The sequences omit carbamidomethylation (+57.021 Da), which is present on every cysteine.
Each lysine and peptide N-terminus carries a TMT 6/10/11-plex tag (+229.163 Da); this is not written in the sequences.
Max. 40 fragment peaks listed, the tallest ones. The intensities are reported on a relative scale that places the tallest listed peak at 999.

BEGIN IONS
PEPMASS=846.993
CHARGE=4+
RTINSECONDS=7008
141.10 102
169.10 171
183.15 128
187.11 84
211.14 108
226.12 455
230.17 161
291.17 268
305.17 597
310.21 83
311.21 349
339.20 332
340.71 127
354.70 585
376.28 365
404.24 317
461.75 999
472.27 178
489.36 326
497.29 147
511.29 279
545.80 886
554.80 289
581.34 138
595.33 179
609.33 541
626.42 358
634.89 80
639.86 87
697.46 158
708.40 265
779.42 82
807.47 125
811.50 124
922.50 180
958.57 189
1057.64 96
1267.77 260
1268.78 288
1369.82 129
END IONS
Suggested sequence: QNHVVDVSVAVSTPAGLITPIVFNAHIK, 99%
Cleavages seen: 16 of 27 | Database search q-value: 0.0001 | Protein: Dihydrolipoyllysine-residue acetyltransferase component of pyruvate dehydrogenase complex, mitochondrial (Dlat, Q8BMF4) | Precursor neutral mass: 3383.943 Da | Stretches of unproven order: Q1-N2, V9-A10, V11-T19, P20-I21
Ions assigned: 141.10 [PA-CO internal]; 169.10 [PA internal]; 183.15 [PI-CO internal]; 187.11 [VS internal]; 211.14 [PI internal]; 226.12 [PAG internal]; 230.17 [cleaved tag]; 305.17 [b3++]; 310.21 [PIV internal]; 339.20 [PAGL internal]; 354.70 [b4++]; 376.28 [y1]; 404.24 [b5++]; 461.75 [b6++]; 472.27 [b2]; 489.36 [y2]; 511.29 [b7++]; 545.80 [b8-H2O++]; 554.80 [b8++]; 581.34 [a3]; 595.33 [b9-H2O++]; 609.33 [b3]; 626.42 [y3]; 639.86 [b10++]; 697.46 [y4]; 708.40 [b4]; 807.47 [b5]; 811.50 [y5]; 922.50 [b6]; 958.57 [y6]; 1057.64 [y7]; 1267.77 [y9]; 1268.78 [y9 isotope]

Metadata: The sample originates from Mus musculus. Experimental condition: material: spinal cord, Triton X-100 insoluble fraction; extract: 0.5% Triton X-100 insoluble fraction. The peptides come from proteins digested with trypsin. Spectra were acquired on Orbitrap Fusion Lumos.